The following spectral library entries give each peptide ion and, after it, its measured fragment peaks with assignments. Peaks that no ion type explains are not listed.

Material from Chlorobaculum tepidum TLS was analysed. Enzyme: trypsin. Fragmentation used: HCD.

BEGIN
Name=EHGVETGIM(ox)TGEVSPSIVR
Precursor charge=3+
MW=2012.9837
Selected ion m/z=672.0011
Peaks
	185.091 (9%) <internal SP>
	187.071 (8%) <internal GE>
	187.107 (8%) <internal VS>
	201.123 (7%) <internal SI>
	233.132 (22%) <internal IM(ox)-CO>
	249.099 (11%) <b2-H2O>
	261.126 (7%) <internal IM(ox)>
	267.108 (21%) <b2>
	286.181 (10%) <y5 2+>
	288.119 (11%) <internal ETG>
	324.130 (8%) <b3>
	534.231 (11%) <b5-H2O>
	554.331 (7%) <y5-NH3>
	571.356 (53%) <y5>
	658.388 (100%) <y6>
	692.299 (19%) <b7-H2O>
	710.310 (40%) <b7>
	757.457 (60%) <y7>
	823.395 (51%) <b8>
	886.496 (24%) <y8>
	943.520 (55%) <y9>
	970.423 (13%) <b9>
	1044.567 (54%) <y10>
	1257.541 (11%) <b12>
END
Chance of being right: 0.99